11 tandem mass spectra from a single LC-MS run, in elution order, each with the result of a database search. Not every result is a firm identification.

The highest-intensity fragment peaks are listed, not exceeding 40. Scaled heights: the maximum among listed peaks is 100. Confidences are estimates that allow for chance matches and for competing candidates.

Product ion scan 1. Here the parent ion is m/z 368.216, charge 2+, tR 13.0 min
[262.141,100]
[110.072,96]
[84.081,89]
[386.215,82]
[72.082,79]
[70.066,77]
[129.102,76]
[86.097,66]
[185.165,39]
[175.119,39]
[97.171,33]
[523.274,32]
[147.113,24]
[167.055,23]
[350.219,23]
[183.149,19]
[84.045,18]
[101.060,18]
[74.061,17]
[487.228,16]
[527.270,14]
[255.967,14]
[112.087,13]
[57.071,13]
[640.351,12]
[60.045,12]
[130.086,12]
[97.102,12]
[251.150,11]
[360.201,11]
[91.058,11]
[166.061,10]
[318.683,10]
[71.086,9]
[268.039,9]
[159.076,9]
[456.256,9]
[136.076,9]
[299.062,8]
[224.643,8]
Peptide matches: not identified

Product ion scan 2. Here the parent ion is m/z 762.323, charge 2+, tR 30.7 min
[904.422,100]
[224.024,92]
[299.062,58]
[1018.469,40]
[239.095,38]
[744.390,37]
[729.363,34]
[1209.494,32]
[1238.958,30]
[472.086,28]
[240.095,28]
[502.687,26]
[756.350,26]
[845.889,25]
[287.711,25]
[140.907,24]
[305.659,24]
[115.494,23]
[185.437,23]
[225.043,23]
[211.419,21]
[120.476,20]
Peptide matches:
1. STDDSNPEEATTEK (prob. 60%)
Identified fragments:
mz,ion
904.422,y8
1018.469,y9

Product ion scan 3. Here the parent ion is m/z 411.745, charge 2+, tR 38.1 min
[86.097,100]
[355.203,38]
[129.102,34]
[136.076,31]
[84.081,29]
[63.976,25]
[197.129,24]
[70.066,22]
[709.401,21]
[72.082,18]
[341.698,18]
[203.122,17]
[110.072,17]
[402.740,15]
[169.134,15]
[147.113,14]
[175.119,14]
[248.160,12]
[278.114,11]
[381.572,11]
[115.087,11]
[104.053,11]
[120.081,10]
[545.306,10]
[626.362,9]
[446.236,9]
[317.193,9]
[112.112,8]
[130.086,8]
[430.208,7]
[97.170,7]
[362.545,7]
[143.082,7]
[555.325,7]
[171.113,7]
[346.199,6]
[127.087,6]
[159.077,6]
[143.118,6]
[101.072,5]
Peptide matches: no confident match

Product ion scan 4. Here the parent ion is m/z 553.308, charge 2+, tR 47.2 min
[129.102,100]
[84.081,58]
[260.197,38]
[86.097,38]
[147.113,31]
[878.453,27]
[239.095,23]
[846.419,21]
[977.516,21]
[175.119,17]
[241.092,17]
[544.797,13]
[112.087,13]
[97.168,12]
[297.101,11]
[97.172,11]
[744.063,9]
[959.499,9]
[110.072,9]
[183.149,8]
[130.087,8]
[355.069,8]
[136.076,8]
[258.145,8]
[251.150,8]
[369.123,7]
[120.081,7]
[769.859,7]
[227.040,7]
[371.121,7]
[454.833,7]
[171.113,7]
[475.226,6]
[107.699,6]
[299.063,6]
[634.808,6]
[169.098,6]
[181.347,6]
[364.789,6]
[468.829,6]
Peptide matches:
1. KVSTEVSDLK (prob. 80%)
Identified fragments:
mz,ion
84.081,immonium K-17
86.097,immonium L/I
129.102,y1-18
130.087,y1-17
147.113,y1
260.197,y2
544.797,prec-17(2+)
846.419,b8
878.453,y8
959.499,b9
977.516,y9

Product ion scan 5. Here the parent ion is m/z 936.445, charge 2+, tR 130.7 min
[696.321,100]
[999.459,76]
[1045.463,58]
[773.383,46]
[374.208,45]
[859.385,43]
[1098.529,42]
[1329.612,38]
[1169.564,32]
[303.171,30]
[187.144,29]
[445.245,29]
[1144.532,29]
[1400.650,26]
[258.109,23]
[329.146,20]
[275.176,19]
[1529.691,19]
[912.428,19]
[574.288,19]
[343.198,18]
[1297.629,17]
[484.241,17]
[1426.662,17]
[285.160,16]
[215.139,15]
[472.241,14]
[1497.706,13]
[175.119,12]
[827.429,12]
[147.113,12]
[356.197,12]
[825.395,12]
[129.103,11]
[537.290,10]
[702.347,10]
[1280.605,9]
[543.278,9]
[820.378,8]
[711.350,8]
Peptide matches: unknown

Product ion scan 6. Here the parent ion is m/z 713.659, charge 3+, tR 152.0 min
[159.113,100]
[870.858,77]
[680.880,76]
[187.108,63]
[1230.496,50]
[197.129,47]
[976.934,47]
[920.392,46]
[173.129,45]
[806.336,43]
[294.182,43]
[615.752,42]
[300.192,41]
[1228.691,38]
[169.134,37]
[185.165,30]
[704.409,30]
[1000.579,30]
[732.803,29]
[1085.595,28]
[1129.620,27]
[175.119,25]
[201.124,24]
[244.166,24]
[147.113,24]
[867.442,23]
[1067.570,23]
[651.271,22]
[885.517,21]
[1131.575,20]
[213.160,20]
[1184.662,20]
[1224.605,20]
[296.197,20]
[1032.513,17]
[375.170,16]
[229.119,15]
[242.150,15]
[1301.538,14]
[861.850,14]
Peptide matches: not identified

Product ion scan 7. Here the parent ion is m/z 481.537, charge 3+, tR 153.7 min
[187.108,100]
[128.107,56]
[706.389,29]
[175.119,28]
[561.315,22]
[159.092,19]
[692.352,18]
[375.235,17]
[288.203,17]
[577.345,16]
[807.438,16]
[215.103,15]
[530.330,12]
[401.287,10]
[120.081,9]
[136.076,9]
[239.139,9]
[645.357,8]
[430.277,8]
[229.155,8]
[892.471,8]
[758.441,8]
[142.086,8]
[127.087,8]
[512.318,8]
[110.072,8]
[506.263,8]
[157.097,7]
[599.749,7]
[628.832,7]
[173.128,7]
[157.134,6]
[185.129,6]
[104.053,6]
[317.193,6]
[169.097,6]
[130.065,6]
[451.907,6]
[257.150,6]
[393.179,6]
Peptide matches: no confident match

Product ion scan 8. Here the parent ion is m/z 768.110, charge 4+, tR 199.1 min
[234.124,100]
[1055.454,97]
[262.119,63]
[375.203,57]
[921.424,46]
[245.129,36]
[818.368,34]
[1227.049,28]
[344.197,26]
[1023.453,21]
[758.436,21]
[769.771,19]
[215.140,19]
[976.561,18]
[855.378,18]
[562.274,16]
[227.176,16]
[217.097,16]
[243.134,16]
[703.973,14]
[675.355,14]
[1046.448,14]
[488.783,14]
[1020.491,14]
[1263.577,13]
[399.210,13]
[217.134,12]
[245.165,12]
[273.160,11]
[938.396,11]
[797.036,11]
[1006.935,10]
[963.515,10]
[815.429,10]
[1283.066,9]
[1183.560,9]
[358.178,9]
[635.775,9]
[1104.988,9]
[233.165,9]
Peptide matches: no peptide assigned

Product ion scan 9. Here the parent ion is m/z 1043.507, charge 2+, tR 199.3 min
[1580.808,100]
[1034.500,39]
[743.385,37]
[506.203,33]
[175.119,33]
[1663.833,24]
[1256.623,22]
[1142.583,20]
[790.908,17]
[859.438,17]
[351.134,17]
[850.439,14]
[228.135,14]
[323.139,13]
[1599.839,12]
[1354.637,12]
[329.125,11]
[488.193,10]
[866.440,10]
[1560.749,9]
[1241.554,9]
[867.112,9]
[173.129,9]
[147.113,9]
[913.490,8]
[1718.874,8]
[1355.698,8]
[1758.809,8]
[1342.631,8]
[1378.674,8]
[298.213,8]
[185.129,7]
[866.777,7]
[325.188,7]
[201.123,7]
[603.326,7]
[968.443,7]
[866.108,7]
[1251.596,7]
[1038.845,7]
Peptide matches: none found

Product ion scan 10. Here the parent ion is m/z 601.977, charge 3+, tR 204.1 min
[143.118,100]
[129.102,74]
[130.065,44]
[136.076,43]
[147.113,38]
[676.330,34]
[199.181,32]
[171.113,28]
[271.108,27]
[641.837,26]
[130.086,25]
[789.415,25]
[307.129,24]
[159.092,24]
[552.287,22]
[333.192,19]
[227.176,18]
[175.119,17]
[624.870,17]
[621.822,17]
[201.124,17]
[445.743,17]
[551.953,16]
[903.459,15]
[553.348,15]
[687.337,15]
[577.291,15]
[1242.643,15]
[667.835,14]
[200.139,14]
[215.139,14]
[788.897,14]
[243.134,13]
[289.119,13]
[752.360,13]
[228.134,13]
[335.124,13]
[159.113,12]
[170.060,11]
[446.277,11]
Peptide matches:
1. GRGRPKSSGGAGSGSGDSVK (prob. 30%)
2. QAAYKAAC[Nethylmaleimide]AAVEAKQR (prob. 10%)
Identified fragments under the best match:
mz,ion
129.102,y1-18
130.086,y1-17
147.113,y1

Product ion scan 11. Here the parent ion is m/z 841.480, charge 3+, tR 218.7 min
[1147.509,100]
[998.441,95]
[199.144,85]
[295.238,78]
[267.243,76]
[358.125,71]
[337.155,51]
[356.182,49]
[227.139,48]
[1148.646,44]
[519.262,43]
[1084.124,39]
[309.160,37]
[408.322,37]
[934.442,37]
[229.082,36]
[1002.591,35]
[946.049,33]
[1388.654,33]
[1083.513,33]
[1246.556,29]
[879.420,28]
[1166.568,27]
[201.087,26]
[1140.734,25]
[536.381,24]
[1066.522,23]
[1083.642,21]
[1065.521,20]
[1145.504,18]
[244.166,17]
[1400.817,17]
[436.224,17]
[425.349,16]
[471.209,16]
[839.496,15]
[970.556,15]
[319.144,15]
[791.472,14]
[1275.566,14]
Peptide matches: no confident match

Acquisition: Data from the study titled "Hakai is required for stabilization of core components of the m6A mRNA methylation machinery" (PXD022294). Sample source (organism): Drosophila melanogaster. The sample: strain: S2R+; material: cells; genotype: control knockdown (lacZ dsRNA). Digestion of the proteins employed trypsin. Note that the data were acquired on Q Exactive Plus with HCD fragmentation.